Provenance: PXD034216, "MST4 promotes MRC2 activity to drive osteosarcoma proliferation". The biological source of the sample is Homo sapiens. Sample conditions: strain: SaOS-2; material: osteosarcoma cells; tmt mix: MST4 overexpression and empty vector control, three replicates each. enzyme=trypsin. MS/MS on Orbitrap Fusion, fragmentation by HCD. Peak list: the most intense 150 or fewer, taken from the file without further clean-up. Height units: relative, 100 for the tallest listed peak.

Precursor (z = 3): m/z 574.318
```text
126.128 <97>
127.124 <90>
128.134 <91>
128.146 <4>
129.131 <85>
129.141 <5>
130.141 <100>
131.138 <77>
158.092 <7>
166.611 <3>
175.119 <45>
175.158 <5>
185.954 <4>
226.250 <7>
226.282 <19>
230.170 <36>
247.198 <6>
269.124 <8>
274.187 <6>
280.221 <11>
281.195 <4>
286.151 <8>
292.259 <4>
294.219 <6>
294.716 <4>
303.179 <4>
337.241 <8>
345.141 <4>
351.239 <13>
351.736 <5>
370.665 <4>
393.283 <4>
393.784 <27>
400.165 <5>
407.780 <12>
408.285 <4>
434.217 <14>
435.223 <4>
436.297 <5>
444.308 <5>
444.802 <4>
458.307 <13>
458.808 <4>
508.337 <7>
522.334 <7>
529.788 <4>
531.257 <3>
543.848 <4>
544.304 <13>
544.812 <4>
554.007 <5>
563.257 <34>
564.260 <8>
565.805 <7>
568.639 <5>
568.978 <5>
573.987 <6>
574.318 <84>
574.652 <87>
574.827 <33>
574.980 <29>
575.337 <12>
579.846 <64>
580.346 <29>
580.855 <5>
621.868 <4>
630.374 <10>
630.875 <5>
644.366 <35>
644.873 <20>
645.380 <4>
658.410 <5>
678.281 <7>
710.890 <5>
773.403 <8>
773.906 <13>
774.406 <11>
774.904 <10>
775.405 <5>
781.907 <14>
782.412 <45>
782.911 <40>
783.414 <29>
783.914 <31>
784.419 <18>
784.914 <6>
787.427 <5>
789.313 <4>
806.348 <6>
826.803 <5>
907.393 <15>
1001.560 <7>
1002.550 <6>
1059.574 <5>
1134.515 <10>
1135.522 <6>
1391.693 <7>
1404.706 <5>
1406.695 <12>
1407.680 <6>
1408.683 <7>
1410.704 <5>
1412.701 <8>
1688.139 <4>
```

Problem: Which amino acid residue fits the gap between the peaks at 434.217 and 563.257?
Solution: Taking the difference yields 129.040, in agreement with glutamate (E), residue mass 129.043.

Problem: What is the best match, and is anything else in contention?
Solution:
  [TMT6plex]-K[TMT6plex]NLTQDEMQR, very strong

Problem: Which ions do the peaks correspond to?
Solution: reporter at 126.128; reporter at 127.124; reporter at 128.134; reporter at 129.131; reporter at 129.141; reporter at 130.141; reporter at 131.138; y1-NH3 at 158.092; y1 at 175.119; whole tag at 230.170; y2-NH3 at 286.151; b1^2+ at 294.219; y2 at 303.179; internal TQD at 345.141; b2^2+ at 351.239; b3^2+ at 407.780; b3^2+ isotope at 408.285; y3 at 434.217; y3 isotope at 435.223; b4^2+ at 458.307; b4^2+ isotope at 458.808; b5^2+ at 522.334; y4 at 563.257; y4 isotope at 564.260; parent-NH3^3+ at 568.639; parent-NH3^3+ isotope at 568.978; parent^3+ at 574.318; parent^3+ isotope at 574.652; b6^2+ at 579.846; b6^2+ isotope at 580.346; b7^2+ at 644.366; b7^2+ isotope at 644.873; b7^2+ 2nd isotope at 645.380; y5 at 678.281; b9^2+ at 773.906; b9^2+ isotope at 774.406; b9^2+ 2nd isotope at 774.904; b9^2+ 3rd isotope at 775.405; y6-NH3 at 789.313; y6 at 806.348; y7 at 907.393; y9 at 1134.515; y9 isotope at 1135.522

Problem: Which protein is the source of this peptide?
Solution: Eukaryotic translation initiation factor 3 subunit A (EIF3A, Q14152), residues 308 to 317.

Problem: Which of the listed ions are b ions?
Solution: b1, b2, b3, b4, b5, b6, b7 and b9.

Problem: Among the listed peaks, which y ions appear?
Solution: y1, y2, y3, y4, y5, y6, y7 and y9.